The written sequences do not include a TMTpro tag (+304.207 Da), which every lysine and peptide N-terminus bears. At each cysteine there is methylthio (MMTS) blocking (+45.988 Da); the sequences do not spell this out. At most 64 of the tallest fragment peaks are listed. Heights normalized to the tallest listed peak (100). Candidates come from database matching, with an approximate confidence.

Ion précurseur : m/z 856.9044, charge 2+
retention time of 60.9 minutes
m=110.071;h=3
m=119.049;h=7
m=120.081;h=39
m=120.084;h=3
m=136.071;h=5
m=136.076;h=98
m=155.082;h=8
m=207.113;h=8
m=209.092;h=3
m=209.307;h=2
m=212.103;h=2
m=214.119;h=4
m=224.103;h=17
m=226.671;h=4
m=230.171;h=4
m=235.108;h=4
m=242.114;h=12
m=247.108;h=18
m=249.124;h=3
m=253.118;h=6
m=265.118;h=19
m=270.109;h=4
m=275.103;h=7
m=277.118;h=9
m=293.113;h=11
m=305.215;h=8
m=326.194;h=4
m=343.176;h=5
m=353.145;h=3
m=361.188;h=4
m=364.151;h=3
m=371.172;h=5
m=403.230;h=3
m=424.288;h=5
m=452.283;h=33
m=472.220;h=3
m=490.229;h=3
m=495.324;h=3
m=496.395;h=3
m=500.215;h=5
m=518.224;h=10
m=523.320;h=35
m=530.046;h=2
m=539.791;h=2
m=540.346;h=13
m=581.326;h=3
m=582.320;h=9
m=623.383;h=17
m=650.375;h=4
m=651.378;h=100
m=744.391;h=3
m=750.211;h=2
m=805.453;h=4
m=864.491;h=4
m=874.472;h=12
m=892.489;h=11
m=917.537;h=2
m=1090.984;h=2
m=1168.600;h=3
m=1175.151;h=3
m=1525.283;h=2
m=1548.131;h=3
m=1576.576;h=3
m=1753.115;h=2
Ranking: {"FAQPGSFEYEYA": "99%"}
PTMs: only the fixed ones; Formula: C75[13C]7H110N14[15N]2O24; Cleavages seen: 7 of 11; Protein: Non-POU domain-containing octamer-binding protein (NONO, Q15233); Location: 257-268; Organism: Homo sapiens; Neutral mass: 1711.794 Da; Cleavage: one end was not made by the enzyme
Peak assignments:
| m/z | ion |
|---|---|
| 651.378 | b3 |
| 136.076 | Y immonium |
| 120.081 | F immonium |
| 523.320 | b2 |
| 452.283 | b1 |
| 265.118 | int. EY-CO |
| 623.383 | a3 |
| 224.103 | int. PGS-H2O |
| 242.114 | int. PGS |
| 874.472 | b6-H2O |
| 892.489 | b6 |
| 293.113 | int. EY |
| 518.224 | int. PGSFE |
| 277.118 | int. FE |
| 155.082 | int. PG |
| 305.215 | cleaved tag |
| 275.103 | int. EY-H2O |
| 253.118 | y2 |
| 424.288 | a1 |
| 235.108 | y2-H2O |
| 805.453 | b5 |
| 864.491 | a6 |
| 1168.600 | b8 |
| 249.124 | int. FE-CO |
| 364.151 | y3-H2O |
| 495.324 | a2 |

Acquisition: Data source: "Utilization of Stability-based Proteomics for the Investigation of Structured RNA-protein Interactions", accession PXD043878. Species of origin: Homo sapiens. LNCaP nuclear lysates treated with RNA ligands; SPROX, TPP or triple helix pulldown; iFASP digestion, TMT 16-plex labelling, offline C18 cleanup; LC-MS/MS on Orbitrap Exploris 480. Digestion enzyme: trypsin. How were the spectra acquired? On Orbitrap Exploris 480, using HCD.